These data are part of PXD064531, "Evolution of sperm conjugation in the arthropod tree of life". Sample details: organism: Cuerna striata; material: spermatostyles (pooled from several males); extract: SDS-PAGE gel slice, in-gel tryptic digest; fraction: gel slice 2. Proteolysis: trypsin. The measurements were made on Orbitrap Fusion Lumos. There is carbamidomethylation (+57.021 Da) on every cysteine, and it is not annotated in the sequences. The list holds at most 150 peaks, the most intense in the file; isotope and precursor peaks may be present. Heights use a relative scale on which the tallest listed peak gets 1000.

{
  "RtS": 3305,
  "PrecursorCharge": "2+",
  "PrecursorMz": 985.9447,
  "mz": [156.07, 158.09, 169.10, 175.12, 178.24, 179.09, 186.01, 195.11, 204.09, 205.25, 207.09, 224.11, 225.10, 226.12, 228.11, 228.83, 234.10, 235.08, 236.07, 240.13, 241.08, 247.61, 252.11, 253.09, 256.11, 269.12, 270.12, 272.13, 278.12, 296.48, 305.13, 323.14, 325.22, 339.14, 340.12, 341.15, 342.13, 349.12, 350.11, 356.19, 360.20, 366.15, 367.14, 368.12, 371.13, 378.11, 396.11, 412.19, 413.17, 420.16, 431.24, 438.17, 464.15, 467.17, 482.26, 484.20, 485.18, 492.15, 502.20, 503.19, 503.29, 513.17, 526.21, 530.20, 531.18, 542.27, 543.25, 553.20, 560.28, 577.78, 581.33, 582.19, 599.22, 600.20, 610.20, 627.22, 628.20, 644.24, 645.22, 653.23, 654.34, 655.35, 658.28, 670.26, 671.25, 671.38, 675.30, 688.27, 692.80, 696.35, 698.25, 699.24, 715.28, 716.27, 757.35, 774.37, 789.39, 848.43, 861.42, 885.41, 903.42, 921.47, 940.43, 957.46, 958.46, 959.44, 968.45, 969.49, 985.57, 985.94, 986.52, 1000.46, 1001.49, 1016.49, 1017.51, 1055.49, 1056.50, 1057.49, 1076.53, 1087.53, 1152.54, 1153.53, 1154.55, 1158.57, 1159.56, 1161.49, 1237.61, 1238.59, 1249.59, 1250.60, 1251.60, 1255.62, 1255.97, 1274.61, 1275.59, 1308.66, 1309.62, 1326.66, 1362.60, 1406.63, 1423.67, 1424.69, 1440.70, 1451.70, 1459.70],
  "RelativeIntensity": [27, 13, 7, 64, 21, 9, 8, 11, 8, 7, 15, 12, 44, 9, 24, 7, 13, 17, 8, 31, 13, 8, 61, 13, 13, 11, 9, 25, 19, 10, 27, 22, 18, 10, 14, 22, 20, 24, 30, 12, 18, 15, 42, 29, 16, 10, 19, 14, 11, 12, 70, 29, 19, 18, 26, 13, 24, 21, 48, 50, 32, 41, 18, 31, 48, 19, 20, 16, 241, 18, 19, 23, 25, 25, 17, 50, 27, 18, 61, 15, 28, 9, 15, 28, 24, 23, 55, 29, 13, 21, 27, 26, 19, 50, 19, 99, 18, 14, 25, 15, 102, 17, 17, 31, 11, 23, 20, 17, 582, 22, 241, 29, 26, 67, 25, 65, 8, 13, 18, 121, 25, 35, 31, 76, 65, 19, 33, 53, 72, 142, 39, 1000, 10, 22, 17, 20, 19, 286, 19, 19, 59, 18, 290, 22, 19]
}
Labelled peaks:
m/z 175.12: y1 +R
m/z 360.20: y3 +AN
m/z 431.24: y4 +A
m/z 560.28: y5 +E
m/z 675.30: y6 +D
m/z 774.37: y7 +V
m/z 903.42: y8 +E
m/z 1016.49: y9 +I
m/z 1087.53: y10 +A
m/z 1158.57: y11 +A
m/z 1255.62: y12 +P
m/z 1326.66: y13 +A
m/z 1440.70: y14 +N
m/z 789.39: y15^2 +H
m/z 531.18: b4
m/z 645.22: b5 +N
m/z 716.27: b6 +A
m/z 158.09: y1-NH3
m/z 272.13: y2-NH3
m/z 542.27: y5-H2O
m/z 543.25: y5-NH3
m/z 658.28: y6-NH3
m/z 757.35: y7-NH3
m/z 885.41: y8-H2O
m/z 1237.61: y12-H2O
m/z 1238.59: y12-NH3
m/z 1308.66: y13-H2O
m/z 1309.62: y13-NH3
m/z 1423.67: y14-NH3
m/z 513.17: b4-H2O
m/z 627.22: b5-H2O
m/z 628.20: b5-NH3
m/z 698.25: b6-H2O
m/z 699.24: b6-NH3
m/z 503.19: a4
m/z 688.27: a6
m/z 169.10: int AP
m/z 224.11: int HN-CO
m/z 225.10: int N(+0.98)H-CO
m/z 240.13: int APA
m/z 252.11: int HN
m/z 253.09: int N(+0.98)H
m/z 323.14: int HNA
m/z 367.14: int N(+0.98)HN
m/z 368.12: int DN(+0.98)H
m/z 438.17: int N(+0.98)HNA
m/z 482.26: int PAAIE
m/z 1017.51: y9 iso1
Candidate: YDN(+0.98)HNAPAAIEVDEAANR
Reliability: very likely, 95%
Modifications: deamidation on N3 | Bonds covered: 14 of 17 | Protein: Hemocyanin/hexamerin middle domain-containing protein (g.21749, A0A1B6FNL6) | Neutral mass: 1969.875 Da | Residues the ladder does not order: Y1-N3, A16-N17